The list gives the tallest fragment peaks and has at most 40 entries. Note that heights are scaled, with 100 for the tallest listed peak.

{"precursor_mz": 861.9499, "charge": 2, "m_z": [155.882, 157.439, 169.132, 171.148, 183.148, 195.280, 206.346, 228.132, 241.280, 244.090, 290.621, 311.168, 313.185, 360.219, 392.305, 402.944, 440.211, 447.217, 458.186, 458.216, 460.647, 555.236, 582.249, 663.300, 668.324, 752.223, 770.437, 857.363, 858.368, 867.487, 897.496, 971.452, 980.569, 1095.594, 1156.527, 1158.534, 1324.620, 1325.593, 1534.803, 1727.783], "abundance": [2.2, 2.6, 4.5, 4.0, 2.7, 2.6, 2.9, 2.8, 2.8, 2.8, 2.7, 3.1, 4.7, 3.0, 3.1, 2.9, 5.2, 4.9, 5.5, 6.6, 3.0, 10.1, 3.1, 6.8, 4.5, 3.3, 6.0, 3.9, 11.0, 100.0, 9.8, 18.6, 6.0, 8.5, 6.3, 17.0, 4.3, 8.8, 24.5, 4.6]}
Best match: STPVNEDIPPLLEGGGK
Est. probability: 0.90
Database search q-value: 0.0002 | Precursor neutral mass: 1721.885 Da | Residues whose order the peaks leave open: S1-T2, P3-E6, P10-L12, E13-K17
Assigned peaks:
m/z 447.217: y5
m/z 770.437: y8
m/z 867.487: y9
m/z 980.569: y10
m/z 1095.594: y11
m/z 1534.803: y15
m/z 244.090: int(NE)
m/z 311.168: int(PVN)
m/z 440.211: int(PVNE)
m/z 458.186: int(VNED)
m/z 555.236: int(PVNED)
m/z 668.324: int(PVNEDI)

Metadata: Organism: Arabidopsis thaliana. Experimental condition: strain: Col-0; extract: anti-YFP co-immunoprecipitate. The proteins were cleaved with trypsin. Tandem mass spectra were obtained on Q Exactive. Multiply charged fragments may be listed at their singly charged m/z, since the data were charge-deconvoluted.